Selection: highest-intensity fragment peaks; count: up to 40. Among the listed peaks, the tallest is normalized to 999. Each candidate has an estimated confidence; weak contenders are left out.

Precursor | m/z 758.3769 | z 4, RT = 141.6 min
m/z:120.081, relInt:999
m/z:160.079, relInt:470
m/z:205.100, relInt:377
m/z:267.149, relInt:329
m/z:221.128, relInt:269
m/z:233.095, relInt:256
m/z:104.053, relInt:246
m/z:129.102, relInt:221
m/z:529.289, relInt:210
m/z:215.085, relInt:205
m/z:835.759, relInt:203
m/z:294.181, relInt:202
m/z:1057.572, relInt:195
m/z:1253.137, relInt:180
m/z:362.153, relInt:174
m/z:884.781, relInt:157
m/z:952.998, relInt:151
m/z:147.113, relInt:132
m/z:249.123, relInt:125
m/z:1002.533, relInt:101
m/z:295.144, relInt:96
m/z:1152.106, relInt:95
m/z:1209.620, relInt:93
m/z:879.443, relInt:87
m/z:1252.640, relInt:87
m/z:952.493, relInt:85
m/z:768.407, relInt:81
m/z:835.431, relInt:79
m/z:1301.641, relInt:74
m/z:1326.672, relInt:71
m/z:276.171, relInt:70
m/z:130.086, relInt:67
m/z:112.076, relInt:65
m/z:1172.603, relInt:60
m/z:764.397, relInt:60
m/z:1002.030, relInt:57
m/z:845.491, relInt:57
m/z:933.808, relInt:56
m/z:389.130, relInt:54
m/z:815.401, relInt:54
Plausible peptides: {"MTFFSDGELVFKDIVEDPDKFYIFK": 0.90}
Formula: C145H208N28O41S
Precursor mass error: +0.4 ppm
Share of listed intensity explained: 82%
Bonds covered: 10 of 24
Organism: Mus musculus
Stretches of unproven order: M1-T2, S5-L9, F11-V15, P18-D19, K20-I23
Ion assignments: y1 (147.113), y2 (294.181), y6 (845.491), y8 (1057.572), y8 2+ (529.289), y9 (1172.603), y10 (1301.641), y15 2+ (952.493), y16 2+ (1002.030), y21 2+ (1252.640), y21 3+ (835.431), b2 (233.095), y1-H2O (129.102), y1-NH3 (130.086), y2-H2O (276.171), b2-H2O (215.085), b3-H2O (362.153), a2 (205.100), internal-TF-CO (221.128), internal-TF (249.123), internal-FF-CO (267.149), internal-FF (295.144), internal-SDGE (389.130), internal-PDKFYI (764.397), immonium M (104.053), immonium F (120.081), y21 3+ isotope (835.759), y15 2+ isotope (952.998), y16 2+ isotope (1002.533), y21 2+ isotope (1253.137)

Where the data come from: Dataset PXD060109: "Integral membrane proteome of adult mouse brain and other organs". Sample: Mus musculus. Recorded for this sample: genotype: wild type; material: skeletal muscle; extract: integral membrane fraction (carbonate-extracted); time: adult. Proteins were digested with trypsin.